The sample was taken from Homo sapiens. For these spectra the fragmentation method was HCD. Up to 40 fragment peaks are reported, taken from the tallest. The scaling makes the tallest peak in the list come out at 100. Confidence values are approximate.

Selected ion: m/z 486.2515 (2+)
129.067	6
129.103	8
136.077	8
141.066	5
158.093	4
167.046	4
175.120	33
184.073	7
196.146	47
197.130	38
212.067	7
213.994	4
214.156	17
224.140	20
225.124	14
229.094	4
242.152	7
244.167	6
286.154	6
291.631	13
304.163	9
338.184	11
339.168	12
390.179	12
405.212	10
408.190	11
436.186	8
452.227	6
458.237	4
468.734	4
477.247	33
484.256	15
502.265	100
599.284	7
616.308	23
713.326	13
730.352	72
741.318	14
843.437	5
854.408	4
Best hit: QLNNPTER
Match confidence: 99%
Intensity explained: 67%; Stretches of unproven order: none
Assigned peaks: 502.265 [y4], 730.352 [y6], 477.247 [p-H2O^2], 175.120 [y1], 616.308 [y5], 224.140 [b2-H2O], 214.156 [a2], 484.256 [y4-H2O], 225.124 [b2-NH3], 713.326 [y6-NH3], 339.168 [b3-NH3], 338.184 [b3-H2O], 405.212 [y3], 304.163 [y2], 599.284 [y5-NH3], 242.152 [b2], 286.154 [y2-H2O], 452.227 [b4-H2O], 843.437 [y7], 158.093 [y1-NH3], 229.094 [internal-NN]